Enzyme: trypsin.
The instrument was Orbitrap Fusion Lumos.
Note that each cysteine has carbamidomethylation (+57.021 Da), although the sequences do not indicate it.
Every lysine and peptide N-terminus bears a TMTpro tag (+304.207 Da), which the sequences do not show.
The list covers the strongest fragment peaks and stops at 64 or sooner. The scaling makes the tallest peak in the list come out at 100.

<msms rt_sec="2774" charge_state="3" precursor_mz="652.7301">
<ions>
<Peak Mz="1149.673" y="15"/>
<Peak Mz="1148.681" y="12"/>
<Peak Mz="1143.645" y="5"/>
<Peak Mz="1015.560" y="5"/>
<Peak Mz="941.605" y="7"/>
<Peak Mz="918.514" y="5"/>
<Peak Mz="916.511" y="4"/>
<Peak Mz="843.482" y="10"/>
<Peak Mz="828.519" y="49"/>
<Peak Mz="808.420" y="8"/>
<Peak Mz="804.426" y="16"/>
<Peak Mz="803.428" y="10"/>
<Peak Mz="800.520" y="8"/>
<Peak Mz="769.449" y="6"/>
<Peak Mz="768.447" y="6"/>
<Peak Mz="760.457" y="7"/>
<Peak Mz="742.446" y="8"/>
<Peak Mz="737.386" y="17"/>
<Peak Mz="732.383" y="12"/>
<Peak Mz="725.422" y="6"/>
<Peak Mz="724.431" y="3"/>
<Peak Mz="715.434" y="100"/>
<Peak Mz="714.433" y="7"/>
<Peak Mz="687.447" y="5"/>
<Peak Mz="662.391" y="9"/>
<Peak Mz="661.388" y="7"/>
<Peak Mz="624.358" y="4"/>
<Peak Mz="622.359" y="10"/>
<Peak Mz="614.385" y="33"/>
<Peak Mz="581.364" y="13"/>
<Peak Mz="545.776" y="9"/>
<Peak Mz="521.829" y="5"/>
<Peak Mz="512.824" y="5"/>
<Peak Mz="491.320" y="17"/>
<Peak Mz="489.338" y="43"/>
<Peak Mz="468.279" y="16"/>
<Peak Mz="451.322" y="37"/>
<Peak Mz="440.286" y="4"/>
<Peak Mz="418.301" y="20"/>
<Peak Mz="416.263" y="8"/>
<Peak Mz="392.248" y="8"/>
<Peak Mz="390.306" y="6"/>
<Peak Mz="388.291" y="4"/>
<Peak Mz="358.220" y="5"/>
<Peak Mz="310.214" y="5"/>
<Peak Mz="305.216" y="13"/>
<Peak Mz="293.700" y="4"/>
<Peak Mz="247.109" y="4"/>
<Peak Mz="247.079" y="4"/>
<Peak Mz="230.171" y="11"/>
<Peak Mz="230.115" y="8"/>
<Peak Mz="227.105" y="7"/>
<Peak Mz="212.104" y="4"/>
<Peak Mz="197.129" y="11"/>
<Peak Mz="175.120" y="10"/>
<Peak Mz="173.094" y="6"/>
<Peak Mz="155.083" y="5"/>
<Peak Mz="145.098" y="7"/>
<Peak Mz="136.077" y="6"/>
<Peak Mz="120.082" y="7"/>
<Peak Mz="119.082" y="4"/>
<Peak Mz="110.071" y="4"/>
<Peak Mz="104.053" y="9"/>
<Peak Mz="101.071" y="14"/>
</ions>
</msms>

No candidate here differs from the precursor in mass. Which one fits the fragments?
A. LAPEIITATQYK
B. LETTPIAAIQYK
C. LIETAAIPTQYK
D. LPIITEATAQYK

A

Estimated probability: 99%
Assignments: Q immonium = 101.071; Y immonium = 136.077; int(TA-CO) = 145.098; int(TA-H2O) = 155.083; int(TA) = 173.094; int(TQ-H2O) = 212.104; int(PE) = 227.105; int(TQ) = 230.115; cleaved tag = 305.216; a(1) = 390.306; b(1) = 418.301; y(1) = 451.322; b(2) = 489.338; y(2) = 614.385; b(4) = 715.434; y(3)-H2O = 724.431; y(3)-NH3 = 725.422; y(3) = 742.446; a(5) = 800.520; b(5) = 828.519; b(6) = 941.605
Probably mixed in: SVMDATQIAGLNCLR, 3+, precursor 651.68. Ions: y(1) = 175.120; b(2) = 491.320; b(3) = 622.359; y(6) = 732.383; b(4) = 737.386; y(7) = 803.428; b(5) = 808.420; y(8) = 916.511